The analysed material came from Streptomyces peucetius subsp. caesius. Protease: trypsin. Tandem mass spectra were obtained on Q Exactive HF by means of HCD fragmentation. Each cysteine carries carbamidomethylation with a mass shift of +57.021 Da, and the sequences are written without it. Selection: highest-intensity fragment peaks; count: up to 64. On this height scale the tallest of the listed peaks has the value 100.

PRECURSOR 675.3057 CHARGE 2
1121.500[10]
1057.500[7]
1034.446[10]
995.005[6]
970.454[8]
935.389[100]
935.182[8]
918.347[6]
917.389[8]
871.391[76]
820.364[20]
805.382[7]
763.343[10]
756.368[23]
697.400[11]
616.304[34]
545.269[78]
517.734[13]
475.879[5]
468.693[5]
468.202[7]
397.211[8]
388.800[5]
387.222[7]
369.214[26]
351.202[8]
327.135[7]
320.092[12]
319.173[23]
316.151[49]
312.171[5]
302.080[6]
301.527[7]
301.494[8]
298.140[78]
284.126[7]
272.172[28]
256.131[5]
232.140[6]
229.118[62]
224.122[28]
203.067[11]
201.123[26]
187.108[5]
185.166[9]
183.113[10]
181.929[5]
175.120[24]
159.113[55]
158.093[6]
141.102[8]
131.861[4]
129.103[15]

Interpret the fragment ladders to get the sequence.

The precursor, m/z 675.3057 with charge state 2+, has neutral mass 1348.597 Da.

Start at 19.018 (water plus a proton) and follow the y series from the C-terminus:
y1 175.120: +156.102 = R
y2 232.140: +57.020 = G
y3 319.173: +87.033 = S
y5 545.269: +226.096 = a gap that could be E + P
y6 616.304: +71.035 = A
y7 763.343: +147.039 = M(+15.99)
y8 820.364: +57.021 = G
y9 935.389: +115.025 = tentatively D
y11 1121.500: +186.111 = a gap that could be S + V
What remains between the final y ion and the whole peptide (MH+)? 228.10 = a gap that could be D + L/I, or E + V, or M + P, or N + N

b ladder, read from the N-terminal end, beginning with a proton (1.007):
b2 229.118: +228.111 = a gap that could be D + L/I, or E + V, or M + P
b3 316.151: +87.033 = S

The complement of y 935.389 lies 99.07 from b 316.151: V

These singly charged ions give only part of the sequence: <228.111>SV<115.025>GM(ox)A<226.096>SGR.

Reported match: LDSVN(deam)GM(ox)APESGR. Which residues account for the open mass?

- LD: calculated 228.111, observed 228.111
- N(deam): calculated 115.027, observed 115.025
- PE: calculated 226.095, observed 226.096
Peptide mass: 1348.593 Da (calculated).

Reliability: secure, 99%
Peak identities: {"175.120": "y(1)", "232.140": "y(2)", "319.173": "y(3)", "545.269": "y(5)", "616.304": "y(6)", "763.343": "y(7)", "820.364": "y(8)", "935.389": "y(9)", "468.202": "y(9)++", "517.734": "y(10)++", "1121.500": "y(11)", "229.118": "b(2)", "316.151": "b(3)", "158.093": "y(1)-NH3", "756.368": "y(8)-CH4SO", "871.391": "y(9)-CH4SO", "917.389": "y(9)-H2O", "1057.500": "y(11)-CH4SO", "298.140": "b(3)-H2O", "397.211": "b(4)-H2O", "201.123": "a(2)", "159.113": "internal-SV-CO", "187.108": "internal-SV", "203.067": "internal-DS", "320.092": "internal-N(deam)GM(ox)"}